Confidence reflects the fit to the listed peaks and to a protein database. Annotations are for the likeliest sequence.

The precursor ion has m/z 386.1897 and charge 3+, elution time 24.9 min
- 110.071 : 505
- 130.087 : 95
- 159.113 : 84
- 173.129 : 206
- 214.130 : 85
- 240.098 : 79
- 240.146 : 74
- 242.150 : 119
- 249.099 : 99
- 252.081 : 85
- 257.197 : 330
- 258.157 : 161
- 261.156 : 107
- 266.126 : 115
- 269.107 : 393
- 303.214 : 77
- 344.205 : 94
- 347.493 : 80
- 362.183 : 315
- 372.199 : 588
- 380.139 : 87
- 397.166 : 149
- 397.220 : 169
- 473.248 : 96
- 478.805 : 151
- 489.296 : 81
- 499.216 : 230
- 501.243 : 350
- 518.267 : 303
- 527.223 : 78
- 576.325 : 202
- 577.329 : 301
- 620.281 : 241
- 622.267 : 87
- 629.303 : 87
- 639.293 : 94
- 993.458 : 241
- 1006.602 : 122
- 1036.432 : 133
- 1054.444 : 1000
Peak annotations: 110.071 Imm-H, 240.146 b2-H2O+, 242.150 y2-H2O+, 258.157 b2+, 344.205 a3+, 372.199 b3+, 397.166 internal QMH, 397.220 y3+, 473.248 a4+, 501.243 b4+, 629.303 b5+, 639.293 y5-NH3+
ID: RTNEQMHQL 0.99
Molecular formula: C46H77N17O16S; Theoretical neutral mass: 1155.5455 Da; Mass error: +1.5 ppm; Share of listed intensity explained: 31%; Backbone bonds with an ion: 5 of 8; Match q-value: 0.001; From protein: Annexin A6 (ANXA6, P08133); Neutral mass: 1155.547 Da

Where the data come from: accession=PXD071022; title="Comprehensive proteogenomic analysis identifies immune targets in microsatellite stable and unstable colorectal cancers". The sample originates from Homo sapiens. Conditions of this sample: material: primary tumor tissue (colon); clinical group: gastrointestinal stromal tumor; extract: HLA class I peptides (W6/32 immunoprecipitation). Digestion protocol: none (no protease). The spectra were recorded on Orbitrap Ascend.